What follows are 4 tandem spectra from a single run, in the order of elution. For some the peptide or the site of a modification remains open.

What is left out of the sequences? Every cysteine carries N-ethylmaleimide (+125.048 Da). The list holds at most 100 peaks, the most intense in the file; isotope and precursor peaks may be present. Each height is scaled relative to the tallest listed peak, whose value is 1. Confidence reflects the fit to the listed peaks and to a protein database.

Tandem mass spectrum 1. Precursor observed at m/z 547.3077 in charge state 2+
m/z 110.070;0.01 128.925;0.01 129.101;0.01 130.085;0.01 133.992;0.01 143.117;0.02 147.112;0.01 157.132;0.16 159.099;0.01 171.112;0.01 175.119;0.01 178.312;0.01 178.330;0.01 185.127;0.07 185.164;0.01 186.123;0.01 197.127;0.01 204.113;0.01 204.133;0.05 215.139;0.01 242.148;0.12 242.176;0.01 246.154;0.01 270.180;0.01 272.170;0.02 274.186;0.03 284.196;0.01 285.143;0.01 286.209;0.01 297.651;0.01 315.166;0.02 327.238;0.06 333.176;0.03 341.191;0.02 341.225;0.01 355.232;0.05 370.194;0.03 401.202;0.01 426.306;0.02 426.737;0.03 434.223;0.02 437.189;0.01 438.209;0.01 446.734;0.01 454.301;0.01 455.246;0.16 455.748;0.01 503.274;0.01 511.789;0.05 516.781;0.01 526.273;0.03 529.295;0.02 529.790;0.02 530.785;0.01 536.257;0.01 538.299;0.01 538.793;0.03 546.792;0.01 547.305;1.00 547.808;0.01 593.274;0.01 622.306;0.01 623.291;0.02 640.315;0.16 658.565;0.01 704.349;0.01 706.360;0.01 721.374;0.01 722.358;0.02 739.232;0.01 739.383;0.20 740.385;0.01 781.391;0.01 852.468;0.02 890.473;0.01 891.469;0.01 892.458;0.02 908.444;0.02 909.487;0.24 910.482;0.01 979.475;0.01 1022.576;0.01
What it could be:
  ALGLVNANHGK, near certain
Fragment assignments: Imm-H = 110.070, y1-H2O = 129.101, y1-NH3 = 130.085, internal-LG-CO = 143.117, y1 = 147.112, a2 = 157.132, internal-LG = 171.112, b2 = 185.127, y2-H2O = 186.123, y2 = 204.133, b3 = 242.148, internal-GLV = 270.180, internal-LGL = 284.196, a4 = 327.238, y3 = 341.191, b4 = 355.232, y7(2+) = 370.194, a5 = 426.306, y8(2+) = 426.737, internal-NANH = 437.189, y4-NH3 = 438.209, y9-NH3(2+) = 446.734, b5 = 454.301, y9(2+) = 455.246, y9(2+) iso1 = 455.748, y10-NH3(2+) = 503.274, y10(2+) = 511.789, y5 = 526.273, parent-H2O(2+) = 538.299, parent-NH3(2+) = 538.793, parent(2+) = 547.305, parent(2+) iso1 = 547.808, y6-NH3 = 623.291, y6 = 640.315, y7-NH3 = 722.358, y7 = 739.383, y7 iso1 = 740.385, y8 = 852.468, b9 = 890.473, b9 iso1 = 891.469, y9-NH3 = 892.458, y9 = 909.487, y10 = 1022.576

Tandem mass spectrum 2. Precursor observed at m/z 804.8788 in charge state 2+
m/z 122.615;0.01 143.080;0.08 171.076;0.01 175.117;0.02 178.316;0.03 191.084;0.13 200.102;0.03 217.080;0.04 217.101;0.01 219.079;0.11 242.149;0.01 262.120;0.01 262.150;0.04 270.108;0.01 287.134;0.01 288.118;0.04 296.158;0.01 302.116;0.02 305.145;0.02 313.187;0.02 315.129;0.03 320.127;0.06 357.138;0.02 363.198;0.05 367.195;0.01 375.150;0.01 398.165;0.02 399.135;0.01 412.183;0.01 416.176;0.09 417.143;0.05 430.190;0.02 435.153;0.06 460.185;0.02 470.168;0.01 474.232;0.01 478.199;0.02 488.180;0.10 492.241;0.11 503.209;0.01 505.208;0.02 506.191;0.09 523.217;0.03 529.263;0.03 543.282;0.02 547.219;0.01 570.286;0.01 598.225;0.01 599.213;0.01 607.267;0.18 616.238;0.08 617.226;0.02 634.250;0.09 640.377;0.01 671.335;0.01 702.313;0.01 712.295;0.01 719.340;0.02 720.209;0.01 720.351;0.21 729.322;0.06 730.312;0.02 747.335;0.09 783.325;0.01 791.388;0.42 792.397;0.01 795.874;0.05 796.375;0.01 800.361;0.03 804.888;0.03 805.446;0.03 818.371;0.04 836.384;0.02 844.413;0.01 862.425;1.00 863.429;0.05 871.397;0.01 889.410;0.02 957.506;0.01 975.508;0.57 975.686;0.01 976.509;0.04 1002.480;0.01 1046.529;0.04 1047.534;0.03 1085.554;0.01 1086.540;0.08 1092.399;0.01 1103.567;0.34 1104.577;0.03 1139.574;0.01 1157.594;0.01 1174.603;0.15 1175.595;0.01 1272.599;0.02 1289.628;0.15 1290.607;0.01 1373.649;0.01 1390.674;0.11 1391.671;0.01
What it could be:
  TDASVSSPALTEADSR with an M+2 precursor, very likely
Protein's organism: Rhodotorula toruloides
Fragment assignments: y1 = 175.117, b2 = 217.080, y2 = 262.150, b3-H2O = 270.108, b3 = 288.118, b4-H2O = 357.138, b4 = 375.150, y7 = 791.388, y7 iso1 = 792.397, y8-H2O = 844.413, y8 = 862.425, y8 iso1 = 863.429, y14-NH3 = 1373.649, y14 = 1390.674, y14 iso1 = 1391.671

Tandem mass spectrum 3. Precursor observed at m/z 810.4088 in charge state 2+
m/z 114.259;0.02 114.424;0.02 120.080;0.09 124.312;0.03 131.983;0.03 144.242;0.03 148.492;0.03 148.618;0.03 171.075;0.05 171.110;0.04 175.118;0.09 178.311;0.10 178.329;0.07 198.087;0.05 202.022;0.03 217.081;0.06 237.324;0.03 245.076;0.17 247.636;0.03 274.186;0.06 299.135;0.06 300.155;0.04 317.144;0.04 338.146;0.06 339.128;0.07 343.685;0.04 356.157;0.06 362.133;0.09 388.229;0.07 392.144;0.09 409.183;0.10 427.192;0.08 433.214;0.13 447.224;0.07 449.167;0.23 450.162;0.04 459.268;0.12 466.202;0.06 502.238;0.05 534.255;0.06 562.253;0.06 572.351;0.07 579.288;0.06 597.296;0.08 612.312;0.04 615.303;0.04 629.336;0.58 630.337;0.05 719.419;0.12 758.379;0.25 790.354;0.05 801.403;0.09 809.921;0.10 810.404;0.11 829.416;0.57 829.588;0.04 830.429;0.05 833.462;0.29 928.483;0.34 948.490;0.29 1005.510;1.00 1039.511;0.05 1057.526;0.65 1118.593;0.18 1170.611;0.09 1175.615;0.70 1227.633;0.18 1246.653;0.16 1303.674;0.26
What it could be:
  GASTGAGLGN(deam)NFLANVR, near certain
Fragment assignments: Imm-F = 120.080, y1 = 175.118, b3-H2O = 198.087, y2 = 274.186, b4-H2O = 299.135, b4 = 317.144, b5-H2O = 356.157, y3 = 388.229, b6-H2O = 427.192, y4 = 459.268, y5 = 572.351, b8-H2O = 597.296, b8 = 615.303, y6 = 719.419, parent-H2O(2+) = 801.403, parent(2+) = 810.404, y7 = 833.462, y8 = 948.490, y9 = 1005.510, y10 = 1118.593, y11 = 1175.615, y12 = 1246.653, y13 = 1303.674

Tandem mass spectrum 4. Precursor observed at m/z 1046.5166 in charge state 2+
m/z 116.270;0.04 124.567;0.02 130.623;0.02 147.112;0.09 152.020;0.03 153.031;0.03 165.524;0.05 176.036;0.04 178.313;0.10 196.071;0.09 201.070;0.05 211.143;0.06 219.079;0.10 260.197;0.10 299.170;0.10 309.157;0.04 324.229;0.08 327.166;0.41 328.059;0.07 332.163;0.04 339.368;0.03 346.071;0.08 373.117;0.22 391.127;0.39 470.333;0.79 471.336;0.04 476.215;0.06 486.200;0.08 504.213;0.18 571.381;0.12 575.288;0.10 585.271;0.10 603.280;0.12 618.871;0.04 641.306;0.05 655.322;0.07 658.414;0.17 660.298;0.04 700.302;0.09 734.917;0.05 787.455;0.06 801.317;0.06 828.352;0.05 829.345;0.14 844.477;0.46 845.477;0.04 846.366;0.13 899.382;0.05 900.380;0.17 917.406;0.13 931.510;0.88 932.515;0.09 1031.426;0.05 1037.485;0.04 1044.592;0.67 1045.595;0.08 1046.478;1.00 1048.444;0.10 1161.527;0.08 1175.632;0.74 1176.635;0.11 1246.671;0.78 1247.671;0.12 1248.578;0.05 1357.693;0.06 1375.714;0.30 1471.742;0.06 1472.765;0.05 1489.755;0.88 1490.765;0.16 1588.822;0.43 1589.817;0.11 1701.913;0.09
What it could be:
  GSCIVNEAM(ox)LSGESTPLLK with an M+2 precursor, likely
  GSCIVN(deam)EAM(ox)LSGESTPLLK with an M+1 precursor, long shot
Fragment assignments for the first candidate: y1 = 147.112, y2 = 260.197, internal-PLL = 324.229, internal-AM(ox)L = 332.163, b3 = 373.117, y4 = 470.333, y4 iso1 = 471.336, b4 = 486.200, y5 = 571.381, b5 = 585.271, y6 = 658.414, y7 = 787.455, b7 = 828.352, y8 = 844.477, y8 iso1 = 845.477, y9 = 931.510, y9 iso1 = 932.515, y10 = 1044.592, y10 iso1 = 1045.595

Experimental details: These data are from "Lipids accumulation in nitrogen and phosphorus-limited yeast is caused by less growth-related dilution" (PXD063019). The study covers Yarrowia lipolytica and Rhodotorula toruloides. Recorded for this sample: strain: IFO0880; material: cells; method: label-free data-dependent acquisition, Orbitrap Fusion Lumos. Proteins were digested with trypsin. Ion dissociation was performed by HCD.